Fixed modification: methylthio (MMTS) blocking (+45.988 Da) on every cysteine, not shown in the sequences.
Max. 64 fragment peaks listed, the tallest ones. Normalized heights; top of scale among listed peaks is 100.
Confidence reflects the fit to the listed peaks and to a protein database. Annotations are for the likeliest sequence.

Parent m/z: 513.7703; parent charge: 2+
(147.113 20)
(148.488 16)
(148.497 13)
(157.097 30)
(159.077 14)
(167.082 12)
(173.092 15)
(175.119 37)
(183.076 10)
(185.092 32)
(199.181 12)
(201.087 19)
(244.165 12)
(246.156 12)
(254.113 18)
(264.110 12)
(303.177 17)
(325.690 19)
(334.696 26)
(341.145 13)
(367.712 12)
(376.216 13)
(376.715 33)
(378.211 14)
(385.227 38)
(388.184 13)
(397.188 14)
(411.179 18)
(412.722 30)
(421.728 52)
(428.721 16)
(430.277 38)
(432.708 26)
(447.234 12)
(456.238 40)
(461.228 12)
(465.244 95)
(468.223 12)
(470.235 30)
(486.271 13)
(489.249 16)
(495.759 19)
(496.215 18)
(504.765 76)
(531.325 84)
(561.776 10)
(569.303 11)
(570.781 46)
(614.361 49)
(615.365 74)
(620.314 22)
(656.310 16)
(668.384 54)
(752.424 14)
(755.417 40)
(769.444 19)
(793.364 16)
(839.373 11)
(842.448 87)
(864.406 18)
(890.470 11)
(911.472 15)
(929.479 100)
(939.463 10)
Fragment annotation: {"175.119": "y1 +R", "246.156": "y2 +A", "430.277": "y4 +AI", "531.325": "y5 +T", "668.384": "y6 +H", "334.696": "y6++", "755.417": "y7 +S", "378.211": "y7++", "842.448": "y8 +S", "421.728": "y8++", "929.479": "y9 +S", "465.244": "y9++", "185.092": "b2 +PS", "496.215": "b5 +SSH", "325.690": "y6-H2O++", "412.722": "y8-H2O++", "911.472": "y9-H2O", "456.238": "y9-H2O++", "167.082": "b2-H2O", "254.113": "b3-H2O", "341.145": "b4-H2O", "157.097": "a2", "468.223": "a5", "504.765": "prec-H2O++", "173.092": "int(TA)"}
Possible identities:
1. PSSSHTAIAR (prob. 0.99)
Chemical formula: C42H71N15O15; Monoisotopic mass: 1025.5254 Da; Cleavages seen: 8 of 9; Organism: Mus musculus; Precursor neutral mass: 1025.526 Da

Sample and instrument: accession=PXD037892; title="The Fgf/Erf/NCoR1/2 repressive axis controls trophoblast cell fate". Sample source (organism): Mus musculus. Proteolysis: trypsin. Fragmentation was done with HCD.